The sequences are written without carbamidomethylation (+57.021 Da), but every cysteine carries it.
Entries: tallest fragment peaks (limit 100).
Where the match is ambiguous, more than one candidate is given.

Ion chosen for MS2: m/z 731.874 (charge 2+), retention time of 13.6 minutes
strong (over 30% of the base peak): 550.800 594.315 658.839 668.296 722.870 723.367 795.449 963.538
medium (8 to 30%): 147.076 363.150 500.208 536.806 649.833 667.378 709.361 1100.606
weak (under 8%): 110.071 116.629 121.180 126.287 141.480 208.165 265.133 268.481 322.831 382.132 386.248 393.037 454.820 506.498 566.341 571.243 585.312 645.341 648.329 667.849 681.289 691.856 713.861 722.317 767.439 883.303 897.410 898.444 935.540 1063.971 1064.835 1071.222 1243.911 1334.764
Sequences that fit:
#1 PAAARVTQPAHSEQ | confident
Chemical formula: C61H99N21O21
Calculated mass: 1461.7324 Da
Fragment assignments: {"110.071": "immonium H", "147.076": "y1", "363.150": "y3", "500.208": "y4", "550.800": "b11^2+", "566.341": "b6", "571.243": "y5", "585.312": "b12-18^2+", "594.315": "b12^2+", "649.833": "b13-18^2+", "658.839": "b13^2+", "667.378": "b7", "668.296": "y6", "722.870": "parent-18^2+", "723.367": "parent-17^2+", "795.449": "b8", "897.410": "y8", "935.540": "a10", "963.538": "b10", "1100.606": "b11"}

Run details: Sample details: run type: standard. Spectra were acquired by HCD fragmentation. No biological sample was used; the peptides were synthesised.